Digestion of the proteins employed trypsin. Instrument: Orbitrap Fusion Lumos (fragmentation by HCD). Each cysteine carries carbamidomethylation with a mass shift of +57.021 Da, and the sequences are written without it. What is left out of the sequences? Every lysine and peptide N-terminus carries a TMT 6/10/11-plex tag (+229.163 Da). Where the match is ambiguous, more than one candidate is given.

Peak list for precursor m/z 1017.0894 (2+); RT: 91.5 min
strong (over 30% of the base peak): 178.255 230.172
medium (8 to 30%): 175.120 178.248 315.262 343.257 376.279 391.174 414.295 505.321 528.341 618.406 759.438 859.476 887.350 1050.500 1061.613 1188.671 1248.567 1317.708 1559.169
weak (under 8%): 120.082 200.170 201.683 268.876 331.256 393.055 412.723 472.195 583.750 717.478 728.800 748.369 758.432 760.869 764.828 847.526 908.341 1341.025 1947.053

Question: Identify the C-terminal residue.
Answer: Lysine, i.e. K.

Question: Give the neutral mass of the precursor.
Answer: 2032.164 Da, from (m/z − 1.00728) × 2.

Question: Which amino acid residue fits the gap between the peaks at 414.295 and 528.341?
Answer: Between the peaks lies a gap of 114.046, matching asparagine (N), for which the residue mass is 114.043.

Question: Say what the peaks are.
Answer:
| m/z | ion |
|---|---|
| 230.172 | tag ion |
| 376.279 | y1 |
| 343.257 | b1 |
| 315.262 | a1 |
| 414.295 | b2 |
| 859.476 | b6 |
| 505.321 | y2 |
| 618.406 | y3 |
| 528.341 | b3 |
| 1061.613 | y7 |
| 717.478 | y4 |
| 758.432 | b5 |

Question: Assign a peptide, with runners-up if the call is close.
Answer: IANTETISQEVIEK
Estimated confidence: 0.99

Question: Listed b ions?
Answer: b1, b2, b3, b5 and b6.